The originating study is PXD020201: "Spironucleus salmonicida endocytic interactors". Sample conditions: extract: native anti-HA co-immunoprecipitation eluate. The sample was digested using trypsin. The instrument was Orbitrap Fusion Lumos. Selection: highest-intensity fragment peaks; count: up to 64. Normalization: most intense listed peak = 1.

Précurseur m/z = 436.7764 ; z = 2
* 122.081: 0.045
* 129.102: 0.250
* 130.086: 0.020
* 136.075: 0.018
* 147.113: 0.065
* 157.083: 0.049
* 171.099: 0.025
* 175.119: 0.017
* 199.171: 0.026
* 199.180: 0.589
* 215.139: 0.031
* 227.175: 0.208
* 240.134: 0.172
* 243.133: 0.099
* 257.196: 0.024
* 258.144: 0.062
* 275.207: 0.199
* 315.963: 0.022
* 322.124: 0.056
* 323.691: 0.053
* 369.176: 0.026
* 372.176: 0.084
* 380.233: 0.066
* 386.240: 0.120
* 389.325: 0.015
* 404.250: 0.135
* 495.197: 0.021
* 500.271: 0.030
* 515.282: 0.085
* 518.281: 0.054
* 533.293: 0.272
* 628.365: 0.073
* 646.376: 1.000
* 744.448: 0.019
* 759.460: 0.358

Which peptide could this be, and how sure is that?
LLLEEKK (0.99)

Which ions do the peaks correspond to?
y1 147.113, y2 275.207, y3 404.250, y4 533.293, y5 646.376, y5++ 323.691, y6 759.460, y6++ 380.233, b2 227.175, y1-H2O 129.102, y1-NH3 130.086, y2-H2O 257.196, y3-H2O 386.240, y4-H2O 515.282, y4-H2O++ 258.144, y5-H2O 628.365, a2 199.180, int LE-CO 215.139, int LE 243.133, int LEE 372.176, int LEEK 500.271